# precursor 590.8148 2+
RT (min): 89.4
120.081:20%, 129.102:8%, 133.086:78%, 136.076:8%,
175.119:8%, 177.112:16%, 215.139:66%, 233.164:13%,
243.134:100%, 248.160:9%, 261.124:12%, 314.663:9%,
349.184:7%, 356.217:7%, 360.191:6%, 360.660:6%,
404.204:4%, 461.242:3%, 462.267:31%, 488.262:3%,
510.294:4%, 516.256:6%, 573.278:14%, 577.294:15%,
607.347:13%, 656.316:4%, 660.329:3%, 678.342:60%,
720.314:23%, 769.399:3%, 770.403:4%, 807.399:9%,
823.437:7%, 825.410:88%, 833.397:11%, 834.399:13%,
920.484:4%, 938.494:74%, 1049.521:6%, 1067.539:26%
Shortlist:
1) IEIFTDLSSR	0.99
Mods: none | Elemental formula: C52H85N13O18 | Precursor error: +1.3 ppm | Explained intensity: 66% | Bonds covered: 8 of 9 | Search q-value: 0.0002 | Protein: X-ray repair cross-complementing protein 5 (XRCC5, P13010) | Order taken from the database: none
Interpreted peaks: 120.081 -> immonium F | 175.119 -> y1+ | 215.139 -> a2+ | 243.134 -> b2+ | 349.184 -> y3+ | 356.217 -> b3+ | 404.204 -> y7-H2O++ | 461.242 -> y8-NH3++ | 462.267 -> y4+ | 577.294 -> y5+ | 660.329 -> y6-H2O+ | 678.342 -> y6+ | 807.399 -> y7-H2O+ | 825.410 -> y7+ | 920.484 -> y8-H2O+ | 938.494 -> y8+ | 1049.521 -> y9-H2O+ | 1067.539 -> y9+

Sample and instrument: Biological source: Homo sapiens. Sample details: strain: MDA-MB-231; material: cell lysate; extract: RNA pull-down with biotinylated antisense probe, on-bead tryptic digest. Proteins were cut into peptides with trypsin. These are HCD spectra acquired on Orbitrap Exploris 480.